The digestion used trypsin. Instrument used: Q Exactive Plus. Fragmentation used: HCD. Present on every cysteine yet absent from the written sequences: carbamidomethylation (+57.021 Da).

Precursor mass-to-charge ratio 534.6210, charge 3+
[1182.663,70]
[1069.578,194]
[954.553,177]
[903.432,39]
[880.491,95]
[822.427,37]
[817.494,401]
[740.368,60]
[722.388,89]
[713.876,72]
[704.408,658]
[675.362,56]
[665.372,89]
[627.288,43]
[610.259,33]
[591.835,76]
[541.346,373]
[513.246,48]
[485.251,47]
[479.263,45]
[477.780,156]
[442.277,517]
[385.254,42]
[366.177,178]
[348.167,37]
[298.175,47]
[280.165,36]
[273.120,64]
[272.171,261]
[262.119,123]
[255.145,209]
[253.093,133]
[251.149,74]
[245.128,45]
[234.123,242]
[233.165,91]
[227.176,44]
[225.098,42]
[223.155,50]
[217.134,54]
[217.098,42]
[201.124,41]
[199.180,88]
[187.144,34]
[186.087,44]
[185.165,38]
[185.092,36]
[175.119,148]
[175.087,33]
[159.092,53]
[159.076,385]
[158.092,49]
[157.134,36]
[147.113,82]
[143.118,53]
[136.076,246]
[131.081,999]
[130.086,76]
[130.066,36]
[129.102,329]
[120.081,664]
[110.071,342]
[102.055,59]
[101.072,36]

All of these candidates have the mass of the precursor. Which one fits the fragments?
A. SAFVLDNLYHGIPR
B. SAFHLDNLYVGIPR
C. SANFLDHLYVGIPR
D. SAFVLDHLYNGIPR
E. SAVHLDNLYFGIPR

SANFLDHLYVGIPR (C). The number of matched b and y ions is 6 for A, 9 for B, 16 for C, 6 for D and 6 for E.

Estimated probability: 99%
Fragment annotation: imm. H = 110.071; imm. F = 120.081; a2+ = 131.081; imm. Y = 136.076; y1-NH3+ = 158.092; b2+ = 159.076; y1+ = 175.119; int AN = 186.087; int HL-CO = 223.155; int DH-CO = 225.098; int NF-CO = 234.123; a3+ = 245.128; int HL = 251.149; int DH = 253.093; y2-NH3+ = 255.145; int NF = 262.119; y2+ = 272.171; b3+ = 273.120; int LDH = 366.177; y3+ = 385.254; y4+ = 442.277; y8++ = 477.780; int LDHL = 479.263; int FLDH = 513.246; y5+ = 541.346; y10++ = 591.835; y11++ = 665.372; y6+ = 704.408; y12-NH3++ = 713.876; y12++ = 722.388; y7+ = 817.494; y8+ = 954.553; y9+ = 1069.578; y10+ = 1182.663